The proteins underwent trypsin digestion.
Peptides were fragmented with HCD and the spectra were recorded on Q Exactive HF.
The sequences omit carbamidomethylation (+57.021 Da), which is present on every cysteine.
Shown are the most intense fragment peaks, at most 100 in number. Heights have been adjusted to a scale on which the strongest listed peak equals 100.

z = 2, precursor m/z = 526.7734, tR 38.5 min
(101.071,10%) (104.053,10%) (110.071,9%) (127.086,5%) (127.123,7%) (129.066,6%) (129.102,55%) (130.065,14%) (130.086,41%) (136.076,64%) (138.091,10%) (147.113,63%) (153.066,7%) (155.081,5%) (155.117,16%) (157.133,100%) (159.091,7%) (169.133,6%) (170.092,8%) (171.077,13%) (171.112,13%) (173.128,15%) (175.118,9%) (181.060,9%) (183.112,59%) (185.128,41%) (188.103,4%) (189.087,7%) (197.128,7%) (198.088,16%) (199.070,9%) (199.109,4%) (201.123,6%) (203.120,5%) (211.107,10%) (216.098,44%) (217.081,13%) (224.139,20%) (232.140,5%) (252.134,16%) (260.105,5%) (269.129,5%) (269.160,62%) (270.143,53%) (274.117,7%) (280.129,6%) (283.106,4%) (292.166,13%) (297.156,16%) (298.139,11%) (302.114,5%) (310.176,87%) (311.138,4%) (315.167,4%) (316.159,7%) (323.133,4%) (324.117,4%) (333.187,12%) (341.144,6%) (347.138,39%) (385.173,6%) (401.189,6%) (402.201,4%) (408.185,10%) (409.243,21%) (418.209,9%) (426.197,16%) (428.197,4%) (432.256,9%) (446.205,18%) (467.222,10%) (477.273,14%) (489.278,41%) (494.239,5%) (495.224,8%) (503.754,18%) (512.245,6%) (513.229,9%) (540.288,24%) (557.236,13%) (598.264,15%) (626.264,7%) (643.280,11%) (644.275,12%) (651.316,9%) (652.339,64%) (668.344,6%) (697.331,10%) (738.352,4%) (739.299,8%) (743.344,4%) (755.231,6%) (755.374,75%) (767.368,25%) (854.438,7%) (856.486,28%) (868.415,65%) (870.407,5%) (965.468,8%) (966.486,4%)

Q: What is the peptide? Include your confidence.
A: {"AITDYGVTGR": "confident, 99%"}

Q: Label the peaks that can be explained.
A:
* 175.118 = y1
* 232.140 = y2
* 333.187 = y3
* 432.256 = y4
* 489.278 = y5
* 652.339 = y6
* 767.368 = y7
* 868.415 = y8
* 185.128 = b2
* 316.159 = y3-NH3
* 426.197 = y8-NH3^2
* 157.133 = a2
* 315.167 = internal-GVTG
* 136.076 = immonium Y

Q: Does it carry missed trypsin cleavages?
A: It has none.